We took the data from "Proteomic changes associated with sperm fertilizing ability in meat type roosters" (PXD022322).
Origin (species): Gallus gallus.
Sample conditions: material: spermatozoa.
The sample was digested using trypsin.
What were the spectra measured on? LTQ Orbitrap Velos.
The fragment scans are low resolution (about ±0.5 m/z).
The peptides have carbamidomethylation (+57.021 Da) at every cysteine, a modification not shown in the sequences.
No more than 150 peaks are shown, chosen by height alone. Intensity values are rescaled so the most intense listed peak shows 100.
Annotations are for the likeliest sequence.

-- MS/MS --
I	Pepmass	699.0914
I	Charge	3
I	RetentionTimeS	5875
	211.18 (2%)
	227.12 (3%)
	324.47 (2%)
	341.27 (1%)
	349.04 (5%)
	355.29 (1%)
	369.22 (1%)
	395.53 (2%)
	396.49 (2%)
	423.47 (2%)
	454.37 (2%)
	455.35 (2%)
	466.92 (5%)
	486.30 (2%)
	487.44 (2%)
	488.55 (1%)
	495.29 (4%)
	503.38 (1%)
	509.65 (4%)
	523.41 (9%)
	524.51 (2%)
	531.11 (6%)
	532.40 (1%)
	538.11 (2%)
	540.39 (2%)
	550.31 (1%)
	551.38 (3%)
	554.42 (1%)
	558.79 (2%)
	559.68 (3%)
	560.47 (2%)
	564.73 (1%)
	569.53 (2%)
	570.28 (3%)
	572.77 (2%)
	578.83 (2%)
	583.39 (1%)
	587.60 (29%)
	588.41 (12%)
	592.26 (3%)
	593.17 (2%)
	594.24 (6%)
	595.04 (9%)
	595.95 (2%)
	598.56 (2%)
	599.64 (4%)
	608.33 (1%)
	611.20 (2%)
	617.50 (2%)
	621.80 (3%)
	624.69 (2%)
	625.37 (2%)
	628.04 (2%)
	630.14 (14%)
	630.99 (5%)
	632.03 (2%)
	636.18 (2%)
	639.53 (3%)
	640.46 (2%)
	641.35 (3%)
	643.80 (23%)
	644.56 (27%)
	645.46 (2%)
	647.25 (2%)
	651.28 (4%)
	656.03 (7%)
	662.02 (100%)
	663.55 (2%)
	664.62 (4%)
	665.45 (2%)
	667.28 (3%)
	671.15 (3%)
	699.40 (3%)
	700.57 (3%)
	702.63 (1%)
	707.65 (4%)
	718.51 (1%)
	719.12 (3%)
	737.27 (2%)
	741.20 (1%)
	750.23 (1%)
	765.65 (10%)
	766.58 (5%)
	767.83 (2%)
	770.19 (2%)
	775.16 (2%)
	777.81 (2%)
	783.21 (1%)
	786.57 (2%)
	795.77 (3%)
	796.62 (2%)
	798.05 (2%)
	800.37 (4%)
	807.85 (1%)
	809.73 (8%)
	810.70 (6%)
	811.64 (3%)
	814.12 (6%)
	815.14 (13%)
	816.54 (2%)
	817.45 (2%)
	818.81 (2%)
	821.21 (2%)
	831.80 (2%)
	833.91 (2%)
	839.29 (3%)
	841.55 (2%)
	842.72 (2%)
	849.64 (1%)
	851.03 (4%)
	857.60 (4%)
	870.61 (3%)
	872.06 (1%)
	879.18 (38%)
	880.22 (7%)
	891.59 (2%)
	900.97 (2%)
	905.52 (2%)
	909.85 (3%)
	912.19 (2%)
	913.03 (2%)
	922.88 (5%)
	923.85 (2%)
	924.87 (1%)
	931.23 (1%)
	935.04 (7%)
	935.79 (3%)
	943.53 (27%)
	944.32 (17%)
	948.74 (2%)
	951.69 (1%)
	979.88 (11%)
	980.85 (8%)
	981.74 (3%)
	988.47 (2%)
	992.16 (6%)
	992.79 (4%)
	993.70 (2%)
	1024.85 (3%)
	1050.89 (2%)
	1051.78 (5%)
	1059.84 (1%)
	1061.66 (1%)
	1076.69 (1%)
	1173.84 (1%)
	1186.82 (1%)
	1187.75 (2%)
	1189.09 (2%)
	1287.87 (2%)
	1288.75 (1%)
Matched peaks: 979.88 is y9 | 707.65 is y13 2+ | 943.53 is y18 2+ | 523.41 is b10 2+ | 558.79 is b11 2+ | 587.60 is b12 2+ | 643.80 is b13 2+ | 980.85 is y9 iso1
Sequence: LPEGAVDILHAGLIPLLVVR, probability 99%
Modifications: none
Monoisotopic mass: 2094.2565 Da
Precursor mass error: -2.0 ppm
Share of listed intensity explained: 16%
Bonds covered: 6 of 19
Protein match: Radial spoke head 14 homolog (RSPH14, A0A8V1ADH4)
Taxon: Gallus gallus
Order not fixed by the main ion series: L1-P2, E3-D7, I8-H10, I14-R20